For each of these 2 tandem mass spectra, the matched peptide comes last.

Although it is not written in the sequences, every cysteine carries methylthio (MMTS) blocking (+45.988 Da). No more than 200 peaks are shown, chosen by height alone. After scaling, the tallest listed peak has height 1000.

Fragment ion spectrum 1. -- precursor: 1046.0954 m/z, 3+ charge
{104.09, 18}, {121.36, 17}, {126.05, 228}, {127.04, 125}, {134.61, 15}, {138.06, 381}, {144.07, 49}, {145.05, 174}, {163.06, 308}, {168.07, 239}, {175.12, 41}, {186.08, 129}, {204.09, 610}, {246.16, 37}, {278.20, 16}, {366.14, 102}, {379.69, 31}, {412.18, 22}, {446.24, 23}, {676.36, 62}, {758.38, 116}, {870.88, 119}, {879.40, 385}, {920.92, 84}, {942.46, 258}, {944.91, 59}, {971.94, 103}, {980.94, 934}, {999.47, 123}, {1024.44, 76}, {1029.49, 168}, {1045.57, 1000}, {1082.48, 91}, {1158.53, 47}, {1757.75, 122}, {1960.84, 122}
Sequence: APEN[Glycan:HexNAc2Hex6]STESPSPSGAAEAR
Reliability: fairly high, 90%
Peak assignments:
138.06,HexNAc fragment
144.07,HexNAc fragment
168.07,HexNAc-2H2O
175.12,y1
186.08,HexNAc-H2O
204.09,HexNAc
246.16,y2
366.14,HexHexNAc
379.69,y8++
412.18,b4
446.24,y4
758.38,y8
879.40,Y0++
942.46,y10
980.94,Y1++
1029.49,y11
1082.48,Y2++
1158.53,y12

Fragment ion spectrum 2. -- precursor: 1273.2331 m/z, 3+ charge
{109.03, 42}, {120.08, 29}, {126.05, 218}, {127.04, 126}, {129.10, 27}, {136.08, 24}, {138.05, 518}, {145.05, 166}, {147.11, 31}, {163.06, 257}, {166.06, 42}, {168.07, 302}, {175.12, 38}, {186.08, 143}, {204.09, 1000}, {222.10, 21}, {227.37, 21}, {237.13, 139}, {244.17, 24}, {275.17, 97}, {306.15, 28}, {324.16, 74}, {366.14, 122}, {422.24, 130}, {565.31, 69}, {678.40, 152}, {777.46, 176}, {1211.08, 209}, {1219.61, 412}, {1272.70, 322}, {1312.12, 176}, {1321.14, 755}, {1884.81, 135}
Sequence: VHSLQLVMDFSN[Glycan:HexNAc2Hex6]ETSSQIFGAK selected as M+1
Reliability: fairly high, 90%
Peak assignments:
120.08,immonium F
129.10,y1-H2O
138.05,HexNAc fragment
147.11,y1
186.08,HexNAc-H2O
204.09,HexNAc
237.13,b2
275.17,y3
306.15,b3-H2O
324.16,b3
366.14,HexHexNAc
422.24,y4
565.31,b5
678.40,b6
777.46,b7
1219.61,Y0++
1321.14,Y1++

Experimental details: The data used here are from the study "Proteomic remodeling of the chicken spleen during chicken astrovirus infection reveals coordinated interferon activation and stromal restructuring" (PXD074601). Species: Gallus gallus. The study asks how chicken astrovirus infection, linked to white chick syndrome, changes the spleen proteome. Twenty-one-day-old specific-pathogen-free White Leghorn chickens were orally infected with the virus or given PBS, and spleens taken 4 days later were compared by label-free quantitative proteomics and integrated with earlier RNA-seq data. Spleen homogenized in SDS buffer, FASP digestion with trypsin/LysC after TCEP reduction and MMTS alkylation; nanoAcquity UPLC RP-18 160 min gradient, Q Exactive, data-dependent top-12 MS/MS, label-free quantification. Sample conditions: strain: specific-pathogen-free White Leghorn; material: spleen; time: 4 days post-infection. Cleavage enzyme: trypsin. The instrument in this experiment was Q Exactive.